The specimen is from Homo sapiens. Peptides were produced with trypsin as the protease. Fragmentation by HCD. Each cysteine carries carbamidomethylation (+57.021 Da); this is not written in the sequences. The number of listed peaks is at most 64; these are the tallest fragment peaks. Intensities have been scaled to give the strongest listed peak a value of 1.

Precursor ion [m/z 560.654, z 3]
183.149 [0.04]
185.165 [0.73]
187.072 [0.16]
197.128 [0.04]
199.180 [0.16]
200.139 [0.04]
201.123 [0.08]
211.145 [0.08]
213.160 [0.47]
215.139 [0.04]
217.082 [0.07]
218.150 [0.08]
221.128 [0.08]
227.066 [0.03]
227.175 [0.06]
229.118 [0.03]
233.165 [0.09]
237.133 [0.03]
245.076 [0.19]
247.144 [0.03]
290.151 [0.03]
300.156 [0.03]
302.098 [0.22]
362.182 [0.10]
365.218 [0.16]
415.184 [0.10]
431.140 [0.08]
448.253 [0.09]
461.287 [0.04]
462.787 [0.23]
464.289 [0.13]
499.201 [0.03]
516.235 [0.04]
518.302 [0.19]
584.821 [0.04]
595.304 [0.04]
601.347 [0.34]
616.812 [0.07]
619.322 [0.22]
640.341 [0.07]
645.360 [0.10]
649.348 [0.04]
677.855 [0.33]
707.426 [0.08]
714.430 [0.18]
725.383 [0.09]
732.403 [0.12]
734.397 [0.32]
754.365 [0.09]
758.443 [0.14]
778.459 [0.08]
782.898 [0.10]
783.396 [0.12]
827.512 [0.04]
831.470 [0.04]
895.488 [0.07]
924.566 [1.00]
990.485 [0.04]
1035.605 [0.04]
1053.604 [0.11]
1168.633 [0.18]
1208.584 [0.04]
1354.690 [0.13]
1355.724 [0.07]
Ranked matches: {"VLLGQ[+0.9840]DEPLIHVFAK": "confident, 99%"}
Chemical formula: C79H126N18O22
Theoretical neutral mass: 1678.9294 Da
Explained intensity: 77%
Bond coverage: 12 of 14
Organism: Homo sapiens
Order not fixed by the main ion series: V1-L2, A14-K15
Annotated peaks:
183.149 [0.04] (internal PL-CO)
185.165 [0.73] (a(2))
187.072 [0.16] (internal GQ[+0.9840])
197.128 [0.04] (?)
199.180 [0.16] (internal LL-CO)
200.139 [0.04] (y(2)-H2O)
201.123 [0.08] (y(2)-NH3)
211.145 [0.08] (internal PL)
213.160 [0.47] (b(2))
215.139 [0.04] (?)
217.082 [0.07] (internal Q[+0.9840]D-CO)
218.150 [0.08] (y(2))
221.128 [0.08] (?)
227.066 [0.03] (?)
227.175 [0.06] (internal LL)
229.118 [0.03] (?)
233.165 [0.09] (?)
237.133 [0.03] (internal HV)
245.076 [0.19] (internal Q[+0.9840]D)
247.144 [0.03] (internal VF)
290.151 [0.03] (?)
300.156 [0.03] (internal LGQ[+0.9840])
302.098 [0.22] (internal GQ[+0.9840]D)
362.182 [0.10] (?)
365.218 [0.16] (y(3))
415.184 [0.10] (internal LGQ[+0.9840]D)
431.140 [0.08] (internal GQ[+0.9840]DE)
448.253 [0.09] (?)
461.287 [0.04] (internal PLIH)
462.787 [0.23] (y(8)++)
464.289 [0.13] (y(4))
499.201 [0.03] (?)
516.235 [0.04] (?)
518.302 [0.19] (y(9)-H2O++)
584.821 [0.04] (y(10)++)
595.304 [0.04] (?)
601.347 [0.34] (y(5))
616.812 [0.07] (?)
619.322 [0.22] (?)
640.341 [0.07] (y(11)-H2O++)
645.360 [0.10] (?)
649.348 [0.04] (y(11)++)
677.855 [0.33] (y(12)++)
707.426 [0.08] (internal PLIHVF)
714.430 [0.18] (y(6))
725.383 [0.09] (y(13)-H2O++)
732.403 [0.12] (?)
734.397 [0.32] (y(13)++)
754.365 [0.09] (?)
758.443 [0.14] (?)
778.459 [0.08] (?)
782.898 [0.10] (?)
783.396 [0.12] (?)
827.512 [0.04] (y(7))
831.470 [0.04] (?)
895.488 [0.07] (?)
924.566 [1.00] (y(8))
990.485 [0.04] (?)
1035.605 [0.04] (y(9)-H2O)
1053.604 [0.11] (y(9))
1168.633 [0.18] (y(10))
1208.584 [0.04] (?)
1354.690 [0.13] (y(12))
1355.724 [0.07] (?)